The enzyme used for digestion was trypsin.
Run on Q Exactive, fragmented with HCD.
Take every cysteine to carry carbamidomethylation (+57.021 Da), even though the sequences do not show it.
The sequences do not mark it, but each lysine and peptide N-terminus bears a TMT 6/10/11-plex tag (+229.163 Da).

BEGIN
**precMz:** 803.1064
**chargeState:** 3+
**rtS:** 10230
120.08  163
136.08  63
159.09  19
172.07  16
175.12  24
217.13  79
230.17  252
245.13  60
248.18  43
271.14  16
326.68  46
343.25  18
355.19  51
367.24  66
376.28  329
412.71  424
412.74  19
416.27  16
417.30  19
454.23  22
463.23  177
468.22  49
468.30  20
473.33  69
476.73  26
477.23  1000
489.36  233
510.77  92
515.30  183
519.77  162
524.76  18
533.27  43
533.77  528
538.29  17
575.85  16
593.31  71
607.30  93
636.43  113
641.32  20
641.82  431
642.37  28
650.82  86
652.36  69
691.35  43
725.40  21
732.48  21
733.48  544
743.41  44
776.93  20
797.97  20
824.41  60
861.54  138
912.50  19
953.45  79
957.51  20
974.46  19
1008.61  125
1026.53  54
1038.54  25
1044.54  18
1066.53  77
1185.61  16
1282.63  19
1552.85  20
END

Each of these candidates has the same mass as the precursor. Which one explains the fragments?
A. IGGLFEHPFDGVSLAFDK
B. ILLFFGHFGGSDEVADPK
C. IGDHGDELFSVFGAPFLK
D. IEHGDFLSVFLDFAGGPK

C, peptide IGDHGDELFSVFGAPFLK. The number of matched b and y ions is 3 for A, 3 for B, 20 for C and 3 for D.

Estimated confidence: firm
Assigned peaks: 477.23: b7++, 733.48: y4+, 533.77: b8++, 641.82: b10-H2O++, 412.71: b6++, 376.28: y1+, 230.17: whole tag, 489.36: y2+, 515.30: b3+, 120.08: imm F, 861.54: y6+, 1008.61: y7+, 636.43: y3+, 607.30: b9++, 650.82: b10++, 217.13: internal PF-CO, 953.45: b7+, 1066.53: b8+, 652.36: b4+, 367.24: y4++, 245.13: internal PF, 824.41: b6+, 355.19: b5++, 468.22: b7-H2O++, 326.68: b4++, 691.35: b11-H2O++, 1038.54: a8+, 1282.63: b10-H2O+, 343.25: b1+